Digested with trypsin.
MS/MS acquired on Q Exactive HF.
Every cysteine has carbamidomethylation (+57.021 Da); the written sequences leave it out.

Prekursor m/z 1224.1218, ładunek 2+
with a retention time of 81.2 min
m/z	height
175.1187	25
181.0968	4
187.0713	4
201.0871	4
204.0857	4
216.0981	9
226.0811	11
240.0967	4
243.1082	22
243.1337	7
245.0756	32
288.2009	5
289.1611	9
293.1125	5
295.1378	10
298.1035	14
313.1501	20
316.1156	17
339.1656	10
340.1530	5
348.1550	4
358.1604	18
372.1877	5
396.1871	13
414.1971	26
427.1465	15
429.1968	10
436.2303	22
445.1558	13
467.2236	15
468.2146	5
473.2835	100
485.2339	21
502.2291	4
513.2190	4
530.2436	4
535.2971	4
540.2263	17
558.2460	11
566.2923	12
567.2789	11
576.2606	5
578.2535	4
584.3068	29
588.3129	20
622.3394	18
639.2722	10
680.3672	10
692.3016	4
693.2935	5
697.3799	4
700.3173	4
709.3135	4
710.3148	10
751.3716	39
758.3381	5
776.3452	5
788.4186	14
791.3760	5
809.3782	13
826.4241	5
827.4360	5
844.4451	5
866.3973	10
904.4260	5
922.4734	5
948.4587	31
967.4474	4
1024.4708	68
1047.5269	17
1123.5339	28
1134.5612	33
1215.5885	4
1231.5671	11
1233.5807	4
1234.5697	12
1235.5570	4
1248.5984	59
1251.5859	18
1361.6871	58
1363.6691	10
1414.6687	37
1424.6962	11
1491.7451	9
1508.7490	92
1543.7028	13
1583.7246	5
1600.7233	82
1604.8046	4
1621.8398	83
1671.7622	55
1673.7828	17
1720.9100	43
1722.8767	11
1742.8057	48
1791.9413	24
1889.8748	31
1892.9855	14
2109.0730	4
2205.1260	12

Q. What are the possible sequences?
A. NQPTNTAVLFLNSVCTVDGQLR (99%)

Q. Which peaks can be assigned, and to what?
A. 175.1187 -> y1, 288.2009 -> y2, 473.2835 -> y4, 588.3129 -> y5, 788.4186 -> y7, 948.4587 -> y8, 1047.5269 -> y9, 1134.5612 -> y10, 1248.5984 -> y11, 1361.6871 -> y12, 1508.7490 -> y13, 1621.8398 -> y14, 1720.9100 -> y15, 1791.9413 -> y16, 1892.9855 -> y17, 2205.1260 -> y20, 243.1082 -> b2, 1231.5671 -> y11-NH3, 1491.7451 -> y13-NH3, 1604.8046 -> y14-NH3, 226.0811 -> b2-NH3, 639.2722 -> b6-NH3, 710.3148 -> b7-NH3, 809.3782 -> b8-NH3, 922.4734 -> b9-NH3, 1215.5885 -> parent-NH3^2, 216.0981 -> internal TN, 295.1378 -> internal PTN-H2O, 313.1501 -> internal PTN, 414.1971 -> internal PTNT, 485.2339 -> internal PTNTA, 584.3068 -> internal PTNTAV
Likely also present: EADELFAAGEYQVGTDESVFNR (2+, m/z 1224.05): 201.0871 -> b2, 289.1611 -> y2, 316.1156 -> b3, 436.2303 -> y3, 445.1558 -> b4, 535.2971 -> y4, 751.3716 -> y6, 776.3452 -> b7, 866.3973 -> y7, 967.4474 -> y8, 1024.4708 -> y9, 1123.5339 -> y10, 1543.7028 -> y13, 1600.7233 -> y14, 1671.7622 -> y15, 1742.8057 -> y16, 1889.8748 -> y17